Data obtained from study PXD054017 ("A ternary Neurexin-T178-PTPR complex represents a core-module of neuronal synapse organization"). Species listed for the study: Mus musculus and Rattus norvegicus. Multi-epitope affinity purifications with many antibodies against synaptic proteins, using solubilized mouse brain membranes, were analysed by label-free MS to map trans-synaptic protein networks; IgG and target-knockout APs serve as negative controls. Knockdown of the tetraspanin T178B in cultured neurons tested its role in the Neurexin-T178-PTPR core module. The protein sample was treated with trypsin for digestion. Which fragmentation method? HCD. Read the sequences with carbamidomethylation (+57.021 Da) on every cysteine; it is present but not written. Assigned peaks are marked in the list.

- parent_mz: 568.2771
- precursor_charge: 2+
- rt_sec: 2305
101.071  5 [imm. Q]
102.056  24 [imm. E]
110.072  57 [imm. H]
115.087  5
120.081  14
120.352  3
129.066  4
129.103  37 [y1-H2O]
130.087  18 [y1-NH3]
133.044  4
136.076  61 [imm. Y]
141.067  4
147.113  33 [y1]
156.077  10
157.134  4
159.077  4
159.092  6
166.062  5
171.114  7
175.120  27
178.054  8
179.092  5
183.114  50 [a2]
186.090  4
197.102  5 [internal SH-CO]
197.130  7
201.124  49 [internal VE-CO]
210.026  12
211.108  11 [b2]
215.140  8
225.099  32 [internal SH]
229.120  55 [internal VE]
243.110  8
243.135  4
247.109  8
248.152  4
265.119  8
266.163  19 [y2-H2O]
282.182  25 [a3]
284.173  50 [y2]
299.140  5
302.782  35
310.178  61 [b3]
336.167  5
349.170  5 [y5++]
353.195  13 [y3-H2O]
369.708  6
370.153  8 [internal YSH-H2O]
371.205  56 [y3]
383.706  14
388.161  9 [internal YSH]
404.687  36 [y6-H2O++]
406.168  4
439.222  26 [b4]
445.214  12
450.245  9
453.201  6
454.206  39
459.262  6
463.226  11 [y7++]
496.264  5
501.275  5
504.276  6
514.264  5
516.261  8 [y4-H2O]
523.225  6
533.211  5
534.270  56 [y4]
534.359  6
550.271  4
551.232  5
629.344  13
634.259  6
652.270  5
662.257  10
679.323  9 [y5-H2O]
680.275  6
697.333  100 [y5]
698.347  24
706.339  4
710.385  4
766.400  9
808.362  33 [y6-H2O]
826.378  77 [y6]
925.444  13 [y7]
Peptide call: (pyro)-QVVEYYSHK
How sure: 99%
Molecular formula: C53H74N12O16
Share of listed intensity explained: 70%
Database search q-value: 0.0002
Residues the ladder does not order: Q1-V2